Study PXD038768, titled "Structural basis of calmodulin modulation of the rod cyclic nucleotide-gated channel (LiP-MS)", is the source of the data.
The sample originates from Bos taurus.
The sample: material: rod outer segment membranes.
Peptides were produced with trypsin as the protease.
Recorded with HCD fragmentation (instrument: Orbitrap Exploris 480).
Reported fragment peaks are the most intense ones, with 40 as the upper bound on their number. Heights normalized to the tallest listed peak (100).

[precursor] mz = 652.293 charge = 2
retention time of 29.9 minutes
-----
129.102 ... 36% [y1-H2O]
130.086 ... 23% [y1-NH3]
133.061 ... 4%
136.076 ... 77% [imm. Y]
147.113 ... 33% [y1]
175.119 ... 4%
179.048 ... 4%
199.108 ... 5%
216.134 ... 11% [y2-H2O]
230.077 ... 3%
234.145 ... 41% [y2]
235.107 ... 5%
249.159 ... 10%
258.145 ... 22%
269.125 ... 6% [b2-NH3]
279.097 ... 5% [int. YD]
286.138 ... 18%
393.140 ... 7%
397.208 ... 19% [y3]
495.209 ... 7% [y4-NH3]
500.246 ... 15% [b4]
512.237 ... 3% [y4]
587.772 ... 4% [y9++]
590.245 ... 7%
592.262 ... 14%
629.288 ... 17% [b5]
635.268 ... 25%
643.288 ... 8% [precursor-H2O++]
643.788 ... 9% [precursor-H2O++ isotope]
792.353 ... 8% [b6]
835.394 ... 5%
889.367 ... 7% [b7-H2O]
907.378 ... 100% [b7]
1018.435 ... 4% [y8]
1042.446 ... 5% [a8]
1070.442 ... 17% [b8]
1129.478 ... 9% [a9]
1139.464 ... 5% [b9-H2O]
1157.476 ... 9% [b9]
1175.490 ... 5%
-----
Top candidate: ERVDEYDYSK - 99%
PTMs: none | Elemental formula: C56H82N14O22 | Monoisotopic mass: 1302.5728 Da | Backbone bonds with an ion: 8 of 9 | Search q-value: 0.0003 | Residues the ladder does not order: V3-D4